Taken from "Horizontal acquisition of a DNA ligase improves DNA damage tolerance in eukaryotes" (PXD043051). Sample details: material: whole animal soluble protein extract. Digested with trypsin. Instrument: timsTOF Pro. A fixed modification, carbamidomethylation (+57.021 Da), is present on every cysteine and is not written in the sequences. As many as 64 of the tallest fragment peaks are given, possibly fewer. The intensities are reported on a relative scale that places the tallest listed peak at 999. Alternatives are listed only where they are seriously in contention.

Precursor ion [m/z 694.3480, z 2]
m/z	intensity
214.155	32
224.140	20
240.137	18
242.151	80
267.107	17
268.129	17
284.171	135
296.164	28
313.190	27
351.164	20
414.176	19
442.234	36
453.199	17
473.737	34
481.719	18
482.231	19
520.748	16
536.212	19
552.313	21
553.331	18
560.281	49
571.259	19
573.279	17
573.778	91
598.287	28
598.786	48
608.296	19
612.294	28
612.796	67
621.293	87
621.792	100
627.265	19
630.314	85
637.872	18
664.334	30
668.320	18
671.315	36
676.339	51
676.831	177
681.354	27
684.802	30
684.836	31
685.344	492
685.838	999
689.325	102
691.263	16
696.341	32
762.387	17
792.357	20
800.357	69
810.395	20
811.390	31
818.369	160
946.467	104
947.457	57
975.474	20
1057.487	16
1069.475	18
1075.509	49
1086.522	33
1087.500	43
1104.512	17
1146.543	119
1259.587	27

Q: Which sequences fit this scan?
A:
  QLAEKEEFEHK [confident]

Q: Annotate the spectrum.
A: 284.171 (y2), 560.281 (y4), 689.325 (y5), 818.369 (y6), 946.467 (y7), 473.737 (y7++), 1075.509 (y8), 1146.543 (y9), 573.778 (y9++), 630.314 (y10++), 242.151 (b2), 313.190 (b3), 442.234 (b4), 975.474 (b8), 1104.512 (b9), 621.293 (b10++), 671.315 (y5-H2O), 800.357 (y6-H2O), 1057.487 (y8-H2O), 621.792 (y10-NH3++), 224.140 (b2-H2O), 296.164 (b3-NH3), 552.313 (b5-H2O), 681.354 (b6-H2O), 810.395 (b7-H2O), 811.390 (b7-NH3), 1086.522 (b9-H2O), 1087.500 (b9-NH3), 612.294 (b10-H2O++), 214.155 (a2), 685.344 (precursor-H2O++), 685.838 (precursor-NH3++), 267.107 (int(EH)), 414.176 (int(FEH))

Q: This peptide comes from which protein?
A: Heat shock protein 70 (JYZ213_LOCUS12880, A0A814CR93, Adineta steineri), residues 657 to 667 (not unique: other genes encoding it, 6).

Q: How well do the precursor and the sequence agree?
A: Since the calculated m/z is 694.3462, the error works out to +2.5 ppm.